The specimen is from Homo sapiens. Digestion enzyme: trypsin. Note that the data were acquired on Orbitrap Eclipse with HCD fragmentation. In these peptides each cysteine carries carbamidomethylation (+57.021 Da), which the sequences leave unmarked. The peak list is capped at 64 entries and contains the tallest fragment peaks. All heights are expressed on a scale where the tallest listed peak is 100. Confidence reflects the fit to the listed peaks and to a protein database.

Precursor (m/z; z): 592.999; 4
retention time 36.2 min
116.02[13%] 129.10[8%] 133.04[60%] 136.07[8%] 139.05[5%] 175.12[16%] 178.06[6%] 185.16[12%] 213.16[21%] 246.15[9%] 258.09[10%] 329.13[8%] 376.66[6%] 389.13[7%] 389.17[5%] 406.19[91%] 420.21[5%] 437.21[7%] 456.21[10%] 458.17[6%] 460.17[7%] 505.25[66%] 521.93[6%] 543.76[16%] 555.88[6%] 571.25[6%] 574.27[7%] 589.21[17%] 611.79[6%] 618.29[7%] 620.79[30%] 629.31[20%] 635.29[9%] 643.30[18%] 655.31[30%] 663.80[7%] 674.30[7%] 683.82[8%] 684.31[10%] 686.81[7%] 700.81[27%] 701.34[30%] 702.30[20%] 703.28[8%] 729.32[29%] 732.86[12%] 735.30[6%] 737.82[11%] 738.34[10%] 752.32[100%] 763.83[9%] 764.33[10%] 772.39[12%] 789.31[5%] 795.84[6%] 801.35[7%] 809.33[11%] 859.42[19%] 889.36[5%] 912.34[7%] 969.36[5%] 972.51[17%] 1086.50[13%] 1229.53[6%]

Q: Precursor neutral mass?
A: The expression (m/z − 1.00728) × 4 evaluates to 2367.967 Da.

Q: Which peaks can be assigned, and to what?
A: y1 +R (175.12), y2 +A (246.15), y3 +C (406.19), y4 +V (505.25), y6 +CS (752.32), y6^2+ (376.66), y7 +C (912.34), y8 +G (969.36), b3 +MPC (389.13), b4 +A (460.17), b5 +E (589.21), b6 +L (702.30), b7 +V (801.35), b9 +RE (1086.50), b9^2+ (543.76), b11^2+ +PG (620.79), b12^2+ +C (700.81), b13^2+ +G (729.32), b14^2+ +C (809.33), b15^2+ +C (889.36), y3-NH3 (389.17), y5-H2O (574.27), y6-NH3 (735.30), b11-H2O^2+ (611.79), a6 (674.30), internal LV-CO (185.16), internal LV (213.16), internal PC (258.09), internal PCA (329.13), internal PCAE (458.17), internal PCAEL (571.25), immonium C(cam) (133.04)

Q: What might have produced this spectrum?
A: MPCAELVREPGCGCCSVCAR (95%)

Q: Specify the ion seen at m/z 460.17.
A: Peak at m/z 460.17, assigned b4: the first 4 residues (MPCA), charge 1+.